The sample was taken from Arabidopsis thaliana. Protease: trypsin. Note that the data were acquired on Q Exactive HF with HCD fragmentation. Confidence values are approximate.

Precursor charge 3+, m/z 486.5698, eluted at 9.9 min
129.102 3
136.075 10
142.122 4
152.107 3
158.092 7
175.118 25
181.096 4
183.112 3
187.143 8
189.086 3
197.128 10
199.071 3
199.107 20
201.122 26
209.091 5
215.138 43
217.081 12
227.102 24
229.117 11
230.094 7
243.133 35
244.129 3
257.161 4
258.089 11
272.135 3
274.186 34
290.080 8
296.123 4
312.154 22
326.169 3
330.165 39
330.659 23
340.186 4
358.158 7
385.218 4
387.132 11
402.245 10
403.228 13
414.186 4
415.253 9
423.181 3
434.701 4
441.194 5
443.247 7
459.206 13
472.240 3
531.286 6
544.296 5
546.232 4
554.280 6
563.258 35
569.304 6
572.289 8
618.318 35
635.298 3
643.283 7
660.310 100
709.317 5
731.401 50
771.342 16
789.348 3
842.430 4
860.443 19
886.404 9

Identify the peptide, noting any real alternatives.
LTDLEPEPC[Carbamidomethyl]EVR
Estimated confidence: high

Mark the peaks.
175.12: y1
274.19: y2
403.23: y3
563.26: y4
660.31: y5
330.66: y5++
789.35: y6
886.40: y7
215.14: b2
330.17: b3
443.25: b4
572.29: b5
158.09: y1-NH3
257.16: y2-NH3
385.22: y3-H2O
546.23: y4-NH3
643.28: y5-NH3
771.34: y6-H2O
434.70: y7-H2O++
197.13: b2-H2O
312.15: b3-H2O
554.28: b5-H2O
187.14: a2
415.25: a4
544.30: a5
189.09: int TD-CO
199.07: int TD-H2O
199.11: int EP-CO
201.12: int DL-CO
209.09: int EP-H2O
217.08: int TD
227.10: int EP
229.12: int DL
230.09: int PC[Carbamidomethyl]-CO
243.13: int LE
258.09: int PC[Carbamidomethyl]
290.08: int C[Carbamidomethyl]E
340.19: int LEP
358.16: int DLE
387.13: int EPC[Carbamidomethyl]
459.21: int TDLE

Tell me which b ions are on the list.
b2, b3, b4 and b5.